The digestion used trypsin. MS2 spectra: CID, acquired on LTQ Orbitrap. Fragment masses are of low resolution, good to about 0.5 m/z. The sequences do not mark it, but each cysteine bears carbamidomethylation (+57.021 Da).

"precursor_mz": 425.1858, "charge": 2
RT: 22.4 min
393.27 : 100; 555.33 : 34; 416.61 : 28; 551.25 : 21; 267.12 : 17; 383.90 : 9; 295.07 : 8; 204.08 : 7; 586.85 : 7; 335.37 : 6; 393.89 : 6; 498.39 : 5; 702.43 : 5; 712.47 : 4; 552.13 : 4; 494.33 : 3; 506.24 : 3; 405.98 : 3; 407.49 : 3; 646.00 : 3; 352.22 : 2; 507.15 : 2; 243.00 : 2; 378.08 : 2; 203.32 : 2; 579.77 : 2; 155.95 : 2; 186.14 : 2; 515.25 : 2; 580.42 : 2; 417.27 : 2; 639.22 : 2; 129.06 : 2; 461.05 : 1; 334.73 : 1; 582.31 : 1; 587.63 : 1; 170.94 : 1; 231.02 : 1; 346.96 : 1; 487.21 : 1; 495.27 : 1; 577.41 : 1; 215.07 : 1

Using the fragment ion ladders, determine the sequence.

The precursor has m/z 425.1858 and charge 2+, which gives a neutral mass of 848.357 Da.

y series, C-terminal residue first, counted from water plus a proton (19.018):
y2 204.08: +185.06 = possibly A + N, or G + K/Q (order not shown)
y3 335.37: +131.29 = M
y4 498.39: +163.02 = Y
y5 555.33: +56.94 = G
y6 702.43: +147.10 = F
MH+ exceeds the last y ion by 146.93, corresponding to perhaps F, or M(+15.99)

b ions, from the N-terminus, starting at a proton (1.007):
b2 295.07: +294.06 = possibly F + F, or F + M(+15.99), or M + Y, or M(+15.99) + M(+15.99) (order not shown)
b3 352.22: +57.15 = G

The steps fix {146.93}FGYM{185.06}, where a mass stands for residues that they leave open.

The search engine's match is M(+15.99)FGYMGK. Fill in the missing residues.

The gap of 146.93 is M(+15.99), calculated 147.035.
The gap of 185.06 is GK, calculated 185.116.
Calculated mass 848.356 Da; observed 848.357 Da.

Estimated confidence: firm, 99%
Peak assignments:
ion	m/z
y2	204.08
y3	335.37
y4	498.39
y5	555.33
y6	702.43
b2	295.07
b3	352.22
a2	267.12